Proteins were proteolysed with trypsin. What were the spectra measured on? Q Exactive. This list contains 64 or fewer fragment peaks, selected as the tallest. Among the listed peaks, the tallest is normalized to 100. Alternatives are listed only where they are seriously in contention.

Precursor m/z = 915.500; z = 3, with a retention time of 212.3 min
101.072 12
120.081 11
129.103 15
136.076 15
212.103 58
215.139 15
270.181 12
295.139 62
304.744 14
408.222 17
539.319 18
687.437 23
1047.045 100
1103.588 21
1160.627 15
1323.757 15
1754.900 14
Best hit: NPTILLPNQSDDISHLALDIGGSLIK
Est. probability: 60%
Not ruled out: anything else - 40%
Precursor neutral mass: 2743.478 Da
Ions assigned:
- y7, 687.437
- y13, 1323.757
- y20²⁺, 1047.045
- y21²⁺, 1103.588
- b2, 212.103
- b5, 539.319
- y1-H2O, 129.103
- b3-H2O, 295.139
- b4-H2O, 408.222
- TI internal, 215.139
- Imm-Q, 101.072